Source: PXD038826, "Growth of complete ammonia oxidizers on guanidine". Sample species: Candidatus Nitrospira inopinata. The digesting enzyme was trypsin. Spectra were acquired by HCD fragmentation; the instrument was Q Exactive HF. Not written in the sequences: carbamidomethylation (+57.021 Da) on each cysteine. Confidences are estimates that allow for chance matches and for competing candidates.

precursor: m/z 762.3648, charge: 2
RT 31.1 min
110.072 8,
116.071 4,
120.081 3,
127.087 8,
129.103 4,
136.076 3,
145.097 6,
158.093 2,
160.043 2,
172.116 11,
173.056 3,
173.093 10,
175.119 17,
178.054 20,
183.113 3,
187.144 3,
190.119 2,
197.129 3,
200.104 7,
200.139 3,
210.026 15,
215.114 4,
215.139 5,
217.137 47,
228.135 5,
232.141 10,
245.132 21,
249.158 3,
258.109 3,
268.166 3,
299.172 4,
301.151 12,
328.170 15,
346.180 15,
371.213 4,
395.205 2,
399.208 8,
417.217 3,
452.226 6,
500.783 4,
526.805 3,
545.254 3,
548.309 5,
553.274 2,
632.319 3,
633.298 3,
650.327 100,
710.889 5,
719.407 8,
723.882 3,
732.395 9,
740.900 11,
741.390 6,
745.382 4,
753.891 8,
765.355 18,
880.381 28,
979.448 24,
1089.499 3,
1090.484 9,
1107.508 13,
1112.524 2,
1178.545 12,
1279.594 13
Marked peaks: 175.119: y1, 232.141: y2, 395.205: y3, 452.226: y4, 553.274: y5, 650.327: y6, 765.355: y7, 880.381: y8, 979.448: y9, 1107.508: y10, 1178.545: y11, 1279.594: y12, 245.132: b2, 346.180: b3, 417.217: b4, 158.093: y1-NH3, 215.114: y2-NH3, 632.319: y6-H2O, 633.298: y6-NH3, 1089.499: y10-H2O, 1090.484: y10-NH3, 545.254: y10-H2O 2+, 328.170: b3-H2O, 399.208: b4-H2O, 217.137: a2, 145.097: int. TA-CO, 173.093: int. TA, 187.144: int. LT-CO, 197.129: int. LT-H2O, 200.104: int. AQ, 200.139: int. QV-CO, 215.139: int. LT, 228.135: int. QV, 299.172: int. AQV, 301.151: int. TAQ, 136.076: Imm-Y
Top hit: MLTAQVDDPTGYGR
Confidence in the match: 99%
Modified residues: none; Calculated monoisotopic mass: 1522.7086 Da; Precursor mass error: +4.2 ppm; Intensity explained: 73%; Bond coverage: 12 of 13; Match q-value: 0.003; Protein: Bifunctional protein GlmU (glmU, A0A0S4KVV4); Protein positions: 153-166; Residues the ladder does not order: M1-L2